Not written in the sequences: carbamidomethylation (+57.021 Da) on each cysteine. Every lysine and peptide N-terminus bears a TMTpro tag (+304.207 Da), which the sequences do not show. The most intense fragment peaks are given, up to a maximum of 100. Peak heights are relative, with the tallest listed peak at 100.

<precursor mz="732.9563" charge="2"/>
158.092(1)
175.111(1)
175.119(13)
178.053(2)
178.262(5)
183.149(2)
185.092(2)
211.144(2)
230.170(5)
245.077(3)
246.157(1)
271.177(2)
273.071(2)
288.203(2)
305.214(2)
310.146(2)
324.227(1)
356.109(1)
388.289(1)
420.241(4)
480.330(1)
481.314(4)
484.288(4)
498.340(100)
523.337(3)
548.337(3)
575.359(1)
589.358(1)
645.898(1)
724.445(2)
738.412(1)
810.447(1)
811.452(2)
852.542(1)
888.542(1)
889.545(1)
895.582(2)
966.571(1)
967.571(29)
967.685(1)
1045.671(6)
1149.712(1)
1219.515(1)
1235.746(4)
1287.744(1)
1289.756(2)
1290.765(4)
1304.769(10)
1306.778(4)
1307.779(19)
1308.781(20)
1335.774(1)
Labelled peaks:
m/z 158.092: y1-17
m/z 175.119: y1
m/z 183.149: internal PI-28
m/z 211.144: internal PI
m/z 271.177: y2-17
m/z 288.203: y2
m/z 305.214: tag ion
m/z 324.227: internal PIL
m/z 420.241: b1
m/z 480.330: y4-18
m/z 481.314: y4-17
m/z 498.340: y4
m/z 523.337: y6(2+)
m/z 548.337: internal KD
m/z 589.358: b5(2+)
m/z 645.898: b6(2+)
m/z 724.445: parent-17(2+)
m/z 852.542: b2
m/z 967.571: b3
m/z 1045.671: y6
Suggested sequence: DKDPILR 95%
Mods: only the fixed ones
Chemical formula: C53[13C]14H115N13[15N]4O18
Theoretical neutral mass: 1463.8957 Da
Mass error: +1.6 ppm
Protein match: 26S proteasome non-ATPase regulatory subunit 1 (Psmd1, Q3TXS7)
Species: Mus musculus
Neutral mass: 1463.898 Da

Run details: The sample is from Mus musculus. Proteins were cut into peptides with trypsin. How were the spectra acquired? On Orbitrap Fusion Lumos, using HCD.